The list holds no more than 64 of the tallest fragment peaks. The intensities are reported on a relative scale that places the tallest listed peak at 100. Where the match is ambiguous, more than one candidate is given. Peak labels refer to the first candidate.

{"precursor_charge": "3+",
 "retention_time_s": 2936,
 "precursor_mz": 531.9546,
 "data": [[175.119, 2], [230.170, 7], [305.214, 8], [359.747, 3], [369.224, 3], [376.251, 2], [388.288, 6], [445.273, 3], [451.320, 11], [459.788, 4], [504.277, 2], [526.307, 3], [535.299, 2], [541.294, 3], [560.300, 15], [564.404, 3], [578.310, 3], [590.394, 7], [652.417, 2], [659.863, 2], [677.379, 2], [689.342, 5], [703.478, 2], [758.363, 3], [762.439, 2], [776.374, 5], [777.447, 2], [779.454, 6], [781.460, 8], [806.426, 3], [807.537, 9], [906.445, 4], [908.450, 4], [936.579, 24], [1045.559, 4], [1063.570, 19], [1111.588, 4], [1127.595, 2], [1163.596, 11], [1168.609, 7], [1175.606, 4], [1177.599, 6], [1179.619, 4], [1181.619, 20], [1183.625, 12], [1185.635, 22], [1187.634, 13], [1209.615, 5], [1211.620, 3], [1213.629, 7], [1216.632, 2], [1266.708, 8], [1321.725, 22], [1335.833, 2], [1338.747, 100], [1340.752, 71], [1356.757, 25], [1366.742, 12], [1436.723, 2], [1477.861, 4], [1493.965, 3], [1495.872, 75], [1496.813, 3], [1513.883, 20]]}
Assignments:
451.320 y1 +K(+304.21)
807.537 y4 +SLR
936.579 y5 +E
526.307 y6²⁺ +D
376.251 b1 +(+304.21)-A
590.394 y2-NH3
703.478 y3-NH3
459.788 y5-H2O²⁺
445.273 b2-H3PO4
560.300 b3-H3PO4
689.342 b4-H3PO4
776.374 b5-H3PO4
1045.559 b7-H3PO4
305.214 cleaved tag
Sequences that fit: {"(+304.21)-AS(+79.97)DESLRK(+304.21)": "90%"}
Modifications: a TMTpro tag on the N-terminus, phosphorylation on S2 and a TMTpro tag on K8 | Chemical formula: C52[13C]14H115N14[15N]4O24P | Precursor mass error: -0.0 ppm | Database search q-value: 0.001 | Protein match: Sodium-dependent phosphate transporter 2 (Slc20a2, Q80UP8) | Protein's organism: Mus musculus

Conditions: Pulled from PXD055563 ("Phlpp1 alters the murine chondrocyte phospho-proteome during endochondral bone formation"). The sample was sourced from Mus musculus. Experimental condition: material: chondrocytes; extract: phosphopeptide enriched (Fe-NTA); fraction: 04. Proteolysis was carried out with trypsin. MS instrument: Orbitrap Fusion Lumos.